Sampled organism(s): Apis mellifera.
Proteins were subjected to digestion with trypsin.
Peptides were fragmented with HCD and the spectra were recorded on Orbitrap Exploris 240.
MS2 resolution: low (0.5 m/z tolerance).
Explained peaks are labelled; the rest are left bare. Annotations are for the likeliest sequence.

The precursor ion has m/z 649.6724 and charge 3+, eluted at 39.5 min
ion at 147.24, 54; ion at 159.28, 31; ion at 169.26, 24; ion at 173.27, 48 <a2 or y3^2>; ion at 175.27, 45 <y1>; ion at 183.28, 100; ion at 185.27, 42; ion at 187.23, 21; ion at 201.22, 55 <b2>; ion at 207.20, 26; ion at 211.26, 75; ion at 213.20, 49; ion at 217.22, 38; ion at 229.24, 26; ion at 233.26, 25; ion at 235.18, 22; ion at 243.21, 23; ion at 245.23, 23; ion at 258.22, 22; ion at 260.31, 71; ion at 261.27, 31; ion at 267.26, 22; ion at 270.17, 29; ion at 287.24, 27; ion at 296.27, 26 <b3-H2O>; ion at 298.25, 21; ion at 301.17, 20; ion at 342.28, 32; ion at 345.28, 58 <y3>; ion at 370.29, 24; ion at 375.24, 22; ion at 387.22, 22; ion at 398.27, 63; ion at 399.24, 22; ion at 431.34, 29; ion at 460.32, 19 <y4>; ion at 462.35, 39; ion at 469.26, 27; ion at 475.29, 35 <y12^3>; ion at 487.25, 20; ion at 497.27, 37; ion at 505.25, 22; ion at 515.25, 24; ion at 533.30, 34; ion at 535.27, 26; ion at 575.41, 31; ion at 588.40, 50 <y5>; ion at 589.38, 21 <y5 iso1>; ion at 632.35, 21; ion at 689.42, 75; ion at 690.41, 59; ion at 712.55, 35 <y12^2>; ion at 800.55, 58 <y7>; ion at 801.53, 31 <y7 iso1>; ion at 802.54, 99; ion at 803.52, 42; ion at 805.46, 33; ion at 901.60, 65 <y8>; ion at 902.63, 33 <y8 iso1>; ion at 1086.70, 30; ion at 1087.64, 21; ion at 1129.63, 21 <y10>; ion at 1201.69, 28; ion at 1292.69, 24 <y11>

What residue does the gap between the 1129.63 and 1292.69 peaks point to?
Measured gap 163.06 versus residue mass 163.06: a match to tyrosine (Y).

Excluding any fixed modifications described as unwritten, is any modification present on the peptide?
The answer is no.

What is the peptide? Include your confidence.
{"LSLPLMYNNTPDKDGLR": "99%"}

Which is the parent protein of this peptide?
3-hydroxyacyl-CoA dehydrogenase type-2 (725274, A0A7M7G1R7), residues 124 to 140.

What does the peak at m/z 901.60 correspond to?
It is y8 at m/z 901.60: the last 8 residues (TPDKDGLR), charge 1+.